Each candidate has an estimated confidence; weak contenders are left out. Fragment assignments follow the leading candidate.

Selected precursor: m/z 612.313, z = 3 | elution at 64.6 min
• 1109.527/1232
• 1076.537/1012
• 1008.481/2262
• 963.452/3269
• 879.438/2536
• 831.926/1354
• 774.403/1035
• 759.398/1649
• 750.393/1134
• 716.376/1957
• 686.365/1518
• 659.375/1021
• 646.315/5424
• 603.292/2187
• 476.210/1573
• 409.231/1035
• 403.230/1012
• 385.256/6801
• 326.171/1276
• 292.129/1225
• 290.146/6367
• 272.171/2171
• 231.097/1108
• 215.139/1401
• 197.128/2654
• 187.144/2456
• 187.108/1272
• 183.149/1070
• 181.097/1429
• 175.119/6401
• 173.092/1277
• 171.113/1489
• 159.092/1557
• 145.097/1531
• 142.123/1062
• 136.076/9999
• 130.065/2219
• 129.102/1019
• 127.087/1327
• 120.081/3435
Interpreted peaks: y1 (175.119), y2 (290.146), y4 (476.210), y6 (646.315), y7 (759.398), y12^2 (686.365), y13^2 (750.393), y14^2 (831.926), b2 (173.092), b8 (963.452), b9 (1076.537), a2 (145.097), int. IG (171.113), int. YQ (292.129), imm. Y (136.076)
Best match: ATYQLDRDIIGLADDR (confidence 0.99)
Calculated monoisotopic mass: 1833.9221 Da | Backbone bonds with an ion: 9 of 15 | From protein: Translation initiation factor eIF2B subunit gamma (PTSG_00173, F2TVQ6) | Position in protein: 162-177 | Organism: Salpingoeca rosetta | Observed mass: 1833.917 Da | Residues the ladder does not order: A1-T2, L5-D8, G11-L12, A13-D14

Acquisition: Peptides were generated by digestion with trypsin.